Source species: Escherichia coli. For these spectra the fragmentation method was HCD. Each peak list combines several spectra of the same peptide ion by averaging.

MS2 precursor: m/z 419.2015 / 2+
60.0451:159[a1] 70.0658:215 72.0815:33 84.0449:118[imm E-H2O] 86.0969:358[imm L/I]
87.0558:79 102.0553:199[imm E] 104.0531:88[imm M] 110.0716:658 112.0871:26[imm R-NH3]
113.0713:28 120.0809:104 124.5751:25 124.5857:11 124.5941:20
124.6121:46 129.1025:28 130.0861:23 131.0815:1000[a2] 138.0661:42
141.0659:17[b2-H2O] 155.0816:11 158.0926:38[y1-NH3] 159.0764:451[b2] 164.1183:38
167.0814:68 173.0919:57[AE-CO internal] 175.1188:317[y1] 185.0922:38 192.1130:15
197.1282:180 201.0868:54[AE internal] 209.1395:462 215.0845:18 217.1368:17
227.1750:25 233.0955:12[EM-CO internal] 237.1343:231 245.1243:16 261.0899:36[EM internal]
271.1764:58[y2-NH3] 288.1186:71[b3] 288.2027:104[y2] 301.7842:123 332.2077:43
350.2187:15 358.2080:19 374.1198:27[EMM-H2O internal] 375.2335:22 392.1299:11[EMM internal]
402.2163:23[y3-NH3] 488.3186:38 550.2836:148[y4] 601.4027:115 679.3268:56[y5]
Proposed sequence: SAEMMLR
Confidence in the match: 0.98
Close rivals: none
Modified residues: none; Chemical formula: C33H60N10O11S2; Intensity explained: 55%; Cleavages seen: 4 of 6; Protein: Isocitrate dehydrogenase [NADP] (icd, P08200); Protein positions: 359-365; Stretches of unproven order: S1-A2